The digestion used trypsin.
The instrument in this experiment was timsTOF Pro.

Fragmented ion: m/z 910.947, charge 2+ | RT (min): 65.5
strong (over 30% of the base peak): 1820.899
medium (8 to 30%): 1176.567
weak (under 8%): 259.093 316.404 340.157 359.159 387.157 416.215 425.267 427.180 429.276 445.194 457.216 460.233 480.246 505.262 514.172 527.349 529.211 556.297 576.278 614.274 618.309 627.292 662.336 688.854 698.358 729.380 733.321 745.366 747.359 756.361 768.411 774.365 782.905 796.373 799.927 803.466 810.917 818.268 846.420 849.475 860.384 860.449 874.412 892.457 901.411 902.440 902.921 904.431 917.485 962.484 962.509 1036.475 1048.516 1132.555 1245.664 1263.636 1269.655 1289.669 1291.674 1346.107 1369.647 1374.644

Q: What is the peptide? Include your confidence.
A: EEVSSLQSTITDLDQR, 0.99

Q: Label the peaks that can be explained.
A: 1176.567 y10 | 747.359 y6 | 627.292 b6-H2O | 1048.516 y9 | 445.194 b4 | 688.854 y12++ | 860.449 y7 | 902.440 precursor-NH3++ | 846.420 y15++ | 427.180 b4-H2O | 860.384 b8 | 259.093 b2 | 1289.669 y11